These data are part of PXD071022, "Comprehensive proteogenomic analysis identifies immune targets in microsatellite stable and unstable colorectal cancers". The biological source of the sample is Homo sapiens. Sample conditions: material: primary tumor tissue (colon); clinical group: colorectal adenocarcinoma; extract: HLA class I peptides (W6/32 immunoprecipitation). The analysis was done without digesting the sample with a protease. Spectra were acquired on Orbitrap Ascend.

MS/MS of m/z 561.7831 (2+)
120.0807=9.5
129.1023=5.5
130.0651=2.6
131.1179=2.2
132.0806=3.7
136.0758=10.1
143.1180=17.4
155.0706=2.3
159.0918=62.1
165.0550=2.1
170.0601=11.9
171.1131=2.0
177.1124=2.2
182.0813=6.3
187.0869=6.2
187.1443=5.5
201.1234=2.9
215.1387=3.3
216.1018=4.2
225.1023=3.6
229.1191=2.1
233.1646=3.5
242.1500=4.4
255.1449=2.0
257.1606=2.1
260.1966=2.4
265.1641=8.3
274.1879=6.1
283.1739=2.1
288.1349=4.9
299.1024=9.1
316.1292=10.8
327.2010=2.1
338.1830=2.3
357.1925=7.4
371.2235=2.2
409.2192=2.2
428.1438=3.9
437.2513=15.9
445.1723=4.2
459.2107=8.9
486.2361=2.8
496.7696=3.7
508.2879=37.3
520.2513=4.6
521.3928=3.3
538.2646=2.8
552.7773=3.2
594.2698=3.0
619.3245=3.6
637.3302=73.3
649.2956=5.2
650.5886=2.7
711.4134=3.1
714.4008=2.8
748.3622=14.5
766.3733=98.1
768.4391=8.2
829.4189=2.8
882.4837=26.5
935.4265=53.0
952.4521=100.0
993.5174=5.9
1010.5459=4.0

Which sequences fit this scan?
{"GLWEEAYRV": 0.99}

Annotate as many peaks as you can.
y7	952.45
y6	766.37
y5	637.33
imm(W)	159.09
y7-NH3	935.43
y4	508.29
a2	143.12
y3	437.25
y6-H2O	748.36
int WE	316.13
imm(Y)	136.08
b3	357.19
y2	274.19
int WE-CO	288.13
int EAYR	520.25
int WEE	445.17
y5-H2O	619.32
precursor-H2O++	552.78
b4	486.24
y2-NH3	257.16
b2	171.11

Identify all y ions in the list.
y2, y3, y4, y5, y6 and y7.

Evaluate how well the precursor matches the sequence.
The m/z calculates to 561.7826, so the error is +1.0 ppm.

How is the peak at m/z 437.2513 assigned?
What appears at m/z 437.2513 is y3, namely the last 3 residues (YRV), charge 1+.

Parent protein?
Intraflagellar transport protein 172 homolog (IFT172, Q9UG01), residues 1069 to 1077.